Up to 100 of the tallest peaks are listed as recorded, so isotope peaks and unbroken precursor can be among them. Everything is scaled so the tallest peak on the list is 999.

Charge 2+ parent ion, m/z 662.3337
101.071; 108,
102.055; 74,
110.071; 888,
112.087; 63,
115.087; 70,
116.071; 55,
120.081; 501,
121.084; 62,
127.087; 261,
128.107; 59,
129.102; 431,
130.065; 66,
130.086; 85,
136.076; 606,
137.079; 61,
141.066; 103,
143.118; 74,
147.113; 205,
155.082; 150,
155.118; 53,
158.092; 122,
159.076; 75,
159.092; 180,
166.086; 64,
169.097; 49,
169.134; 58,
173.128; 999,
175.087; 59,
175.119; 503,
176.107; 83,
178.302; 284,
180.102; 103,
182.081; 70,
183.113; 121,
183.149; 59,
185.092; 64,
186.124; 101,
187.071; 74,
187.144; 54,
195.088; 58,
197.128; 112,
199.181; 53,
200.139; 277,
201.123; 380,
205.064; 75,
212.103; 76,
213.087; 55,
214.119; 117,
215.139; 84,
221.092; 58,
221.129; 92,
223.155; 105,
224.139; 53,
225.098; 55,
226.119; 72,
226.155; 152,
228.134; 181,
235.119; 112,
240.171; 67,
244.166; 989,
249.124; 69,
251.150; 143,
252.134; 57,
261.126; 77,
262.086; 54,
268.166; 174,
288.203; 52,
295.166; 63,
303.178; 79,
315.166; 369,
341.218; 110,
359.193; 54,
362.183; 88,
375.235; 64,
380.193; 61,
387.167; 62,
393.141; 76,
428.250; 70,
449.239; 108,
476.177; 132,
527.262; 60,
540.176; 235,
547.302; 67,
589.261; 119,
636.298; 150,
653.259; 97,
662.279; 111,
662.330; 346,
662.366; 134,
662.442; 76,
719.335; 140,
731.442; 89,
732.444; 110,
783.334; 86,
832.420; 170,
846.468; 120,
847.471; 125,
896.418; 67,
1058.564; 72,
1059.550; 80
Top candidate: TVNLLM(+15.99)GGYDPK
Estimated probability: 99%
Elemental formula: C58H94N14O19S
Calculated mass: 1322.6540 Da
Precursor error: -0.9 ppm
Bond coverage: 8 of 11
From protein: Proteasome subunit beta (O3P69_002124, A0AAW0V606)
Residues: 149-160
Measured neutral mass: 1322.653 Da
Termini: one end was not made by the enzyme
Order taken from the database: T1-V2, G7-Y9
Fragment matches: 173.128 -> a(2) | 244.166 -> y(2) | 136.076 -> immonium Y | 129.102 -> y(1)-H2O | 201.123 -> b(2) | 315.166 -> b(3) | 662.330 -> prec^2 | 147.113 -> y(1) | 832.420 -> y(8)-CH4SO | 226.155 -> y(2)-H2O | 636.298 -> y(6) | 719.335 -> y(7)-CH4SO | 183.113 -> b(2)-H2O | 341.218 -> NLL internal | 783.334 -> y(7) | 130.086 -> y(1)-NH3 | 1059.550 -> y(10)-CH4SO | 393.141 -> GGYD internal | 428.250 -> b(4) | 896.418 -> y(8) | 137.079 -> immonium Y 13C | 262.086 -> M(+15.99)GG internal | 359.193 -> y(3)

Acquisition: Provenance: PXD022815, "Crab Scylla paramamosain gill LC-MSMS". The sample originates from Scylla paramamosain. The protease used was trypsin. Fragmentation: HCD; instrument: Orbitrap Fusion Lumos.